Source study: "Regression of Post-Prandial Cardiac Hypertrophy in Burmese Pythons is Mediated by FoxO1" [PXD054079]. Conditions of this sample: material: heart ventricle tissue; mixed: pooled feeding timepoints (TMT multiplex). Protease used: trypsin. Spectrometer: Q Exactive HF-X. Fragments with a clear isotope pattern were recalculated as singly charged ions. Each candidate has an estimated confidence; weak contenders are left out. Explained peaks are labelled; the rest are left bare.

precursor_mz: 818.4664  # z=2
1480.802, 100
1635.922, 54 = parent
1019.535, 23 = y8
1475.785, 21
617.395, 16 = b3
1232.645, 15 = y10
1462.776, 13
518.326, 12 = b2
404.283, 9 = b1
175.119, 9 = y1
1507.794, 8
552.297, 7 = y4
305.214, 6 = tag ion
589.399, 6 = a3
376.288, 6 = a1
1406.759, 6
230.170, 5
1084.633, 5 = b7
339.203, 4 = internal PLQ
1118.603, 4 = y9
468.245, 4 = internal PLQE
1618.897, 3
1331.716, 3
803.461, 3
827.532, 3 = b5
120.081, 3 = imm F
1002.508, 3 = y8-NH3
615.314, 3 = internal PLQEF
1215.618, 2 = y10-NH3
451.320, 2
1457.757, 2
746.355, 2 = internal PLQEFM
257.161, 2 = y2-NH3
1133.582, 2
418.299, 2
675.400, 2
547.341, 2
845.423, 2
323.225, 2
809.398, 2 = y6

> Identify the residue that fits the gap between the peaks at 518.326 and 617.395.
A residue mass of 99.068, that of valine (V), matches the observed gap of 99.069.

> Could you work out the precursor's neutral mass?
Computed: 1634.918 Da. Method: (m/z − 1.00728) × 2.

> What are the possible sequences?
* [TMTpro]-VNVPLQEFMVR	0.99

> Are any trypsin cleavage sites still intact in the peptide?
None present.

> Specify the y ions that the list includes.
y1, y4, y6, y8, y9 and y10.

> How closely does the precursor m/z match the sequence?
The theoretical m/z is 818.4642, which gives an error of +2.7 ppm.

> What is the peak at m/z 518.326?
What appears at m/z 518.326 is b2, namely the first 2 residues (VN), charge 1+.